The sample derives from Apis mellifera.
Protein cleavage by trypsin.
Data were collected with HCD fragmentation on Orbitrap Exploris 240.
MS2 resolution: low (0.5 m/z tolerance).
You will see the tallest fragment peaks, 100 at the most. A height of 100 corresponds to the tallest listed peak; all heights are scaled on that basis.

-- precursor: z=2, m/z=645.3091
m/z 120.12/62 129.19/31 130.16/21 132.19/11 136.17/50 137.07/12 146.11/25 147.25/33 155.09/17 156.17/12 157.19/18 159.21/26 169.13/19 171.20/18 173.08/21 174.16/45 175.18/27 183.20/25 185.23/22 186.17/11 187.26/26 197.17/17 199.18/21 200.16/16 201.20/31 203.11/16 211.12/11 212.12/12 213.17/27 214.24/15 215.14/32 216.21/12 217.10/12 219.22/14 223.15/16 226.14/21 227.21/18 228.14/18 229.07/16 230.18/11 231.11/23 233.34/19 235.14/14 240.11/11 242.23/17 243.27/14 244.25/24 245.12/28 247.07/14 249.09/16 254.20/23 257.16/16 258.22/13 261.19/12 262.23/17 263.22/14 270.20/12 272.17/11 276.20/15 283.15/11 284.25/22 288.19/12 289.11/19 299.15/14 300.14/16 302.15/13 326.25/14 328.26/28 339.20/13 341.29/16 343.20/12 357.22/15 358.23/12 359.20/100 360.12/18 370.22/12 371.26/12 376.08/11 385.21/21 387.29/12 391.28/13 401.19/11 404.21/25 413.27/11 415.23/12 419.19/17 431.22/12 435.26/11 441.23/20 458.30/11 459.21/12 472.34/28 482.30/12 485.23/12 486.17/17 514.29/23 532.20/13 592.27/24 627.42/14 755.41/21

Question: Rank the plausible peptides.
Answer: (+42.01)-MDDMGIILPDK
How sure: near certain
Alternative assignments: nothing close

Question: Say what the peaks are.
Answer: y1-H2O 129.19; a1 146.11; y1 147.25; b1 174.16; y2-H2O 244.25; a2 261.19; y2 262.23; b2 289.11; y3 359.20; y3 isotope 360.12; b3 404.21; y4 472.34; b5 592.27

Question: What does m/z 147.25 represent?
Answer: m/z: 147.25 | Ion: y1 | Description: the last residue (K), charge 1+

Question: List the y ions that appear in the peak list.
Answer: y1, y2, y3 and y4.

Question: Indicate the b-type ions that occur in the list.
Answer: b1, b2, b3 and b5.